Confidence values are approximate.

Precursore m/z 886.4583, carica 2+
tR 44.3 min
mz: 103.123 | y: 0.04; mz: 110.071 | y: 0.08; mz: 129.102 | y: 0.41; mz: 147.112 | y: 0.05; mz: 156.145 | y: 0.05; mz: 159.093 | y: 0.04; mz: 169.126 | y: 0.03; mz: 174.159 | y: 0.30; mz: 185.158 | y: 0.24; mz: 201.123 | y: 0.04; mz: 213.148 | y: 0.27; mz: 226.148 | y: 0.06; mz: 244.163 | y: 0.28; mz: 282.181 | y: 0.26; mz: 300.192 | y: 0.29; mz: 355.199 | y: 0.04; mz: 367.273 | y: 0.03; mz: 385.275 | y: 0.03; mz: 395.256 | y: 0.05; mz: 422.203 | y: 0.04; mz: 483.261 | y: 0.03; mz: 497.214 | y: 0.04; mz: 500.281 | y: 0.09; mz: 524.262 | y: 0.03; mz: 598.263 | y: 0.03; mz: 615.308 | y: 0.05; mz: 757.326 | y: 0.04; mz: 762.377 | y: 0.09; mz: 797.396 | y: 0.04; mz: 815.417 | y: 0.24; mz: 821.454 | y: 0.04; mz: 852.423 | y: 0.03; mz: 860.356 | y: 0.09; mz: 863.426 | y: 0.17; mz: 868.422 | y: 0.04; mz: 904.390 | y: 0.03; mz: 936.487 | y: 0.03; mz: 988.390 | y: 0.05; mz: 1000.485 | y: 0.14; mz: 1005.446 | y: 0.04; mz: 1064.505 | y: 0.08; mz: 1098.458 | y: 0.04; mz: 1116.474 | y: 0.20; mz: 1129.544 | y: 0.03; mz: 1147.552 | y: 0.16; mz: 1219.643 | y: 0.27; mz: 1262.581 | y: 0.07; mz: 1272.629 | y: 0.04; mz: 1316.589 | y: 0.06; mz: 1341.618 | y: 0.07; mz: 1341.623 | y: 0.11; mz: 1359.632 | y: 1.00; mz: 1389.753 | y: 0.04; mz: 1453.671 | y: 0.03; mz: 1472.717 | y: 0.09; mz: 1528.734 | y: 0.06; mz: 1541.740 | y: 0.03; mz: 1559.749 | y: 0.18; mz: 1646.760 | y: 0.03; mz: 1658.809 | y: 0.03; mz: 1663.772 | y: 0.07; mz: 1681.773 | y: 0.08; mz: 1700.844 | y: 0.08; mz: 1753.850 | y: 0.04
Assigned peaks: imm. H (110.071) | y1-H2O+ (129.102) | y1+ (147.112) | int(SL) (201.123) | y2+ (244.163) | b3-H2O+ (282.181) | b3+ (300.192) | y3-NH3+ (355.199) | int(PDFH) (497.214) | y4+ (500.281) | int(PDFHT) (598.263) | y5+ (615.308) | y6+ (762.377) | y7+ (863.426) | y8+ (1000.485) | y9-H2O+ (1129.544) | y9+ (1147.552) | y10+ (1262.581) | b11+ (1272.629) | y11-H2O+ (1341.623) | y11+ (1359.632) | y12+ (1472.717) | b13+ (1528.734) | y13-H2O+ (1541.740) | y13+ (1559.749) | y14+ (1658.809)
Call: IVSLPDFHTFDQQPK
ID confidence: 99%
Mods: none
Chemical formula: C82H122N20O24
Theoretical neutral mass: 1770.8941 Da
Error: +4.5 ppm
Share of listed intensity explained: 56%
Cleavages seen: 13 of 14
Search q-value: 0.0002

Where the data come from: Enzyme: trypsin.